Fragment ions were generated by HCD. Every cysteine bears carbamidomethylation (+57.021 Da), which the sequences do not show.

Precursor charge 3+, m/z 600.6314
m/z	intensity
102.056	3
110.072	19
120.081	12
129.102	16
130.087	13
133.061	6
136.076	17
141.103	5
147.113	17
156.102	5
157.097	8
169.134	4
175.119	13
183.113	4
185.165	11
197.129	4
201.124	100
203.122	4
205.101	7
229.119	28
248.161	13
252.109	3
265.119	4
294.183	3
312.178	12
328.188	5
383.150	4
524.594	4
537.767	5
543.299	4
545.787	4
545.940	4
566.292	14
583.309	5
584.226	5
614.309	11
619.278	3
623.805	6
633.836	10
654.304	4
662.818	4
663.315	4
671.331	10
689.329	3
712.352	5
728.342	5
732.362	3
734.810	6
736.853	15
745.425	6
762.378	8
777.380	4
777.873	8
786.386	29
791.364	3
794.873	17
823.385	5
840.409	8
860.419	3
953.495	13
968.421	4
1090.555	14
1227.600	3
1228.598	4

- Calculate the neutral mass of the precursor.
  From (m/z − 1.00728) × 3 we get 1798.872 Da.

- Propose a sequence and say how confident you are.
  DIVMNHHLQETSFTK
Probability correct: 0.99
Close rivals: none found

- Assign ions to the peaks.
  147.113,y1
248.161,y2
583.309,y5
712.352,y6
840.409,y7
953.495,y8
1090.555,y9
614.309,y10++
671.331,y11++
736.853,y12++
786.386,y13++
524.594,y13+++
229.119,b2
328.188,b3
129.102,y1-H2O
130.087,y1-NH3
823.385,y7-NH3
662.818,y11-NH3++
728.342,y12-NH3++
777.380,y13-H2O++
777.873,y13-NH3++
201.124,a2
252.109,int(NH)
383.150,int(MNH)
102.056,immonium E
110.072,immonium H
120.081,immonium F
663.315,y11-NH3++ M+1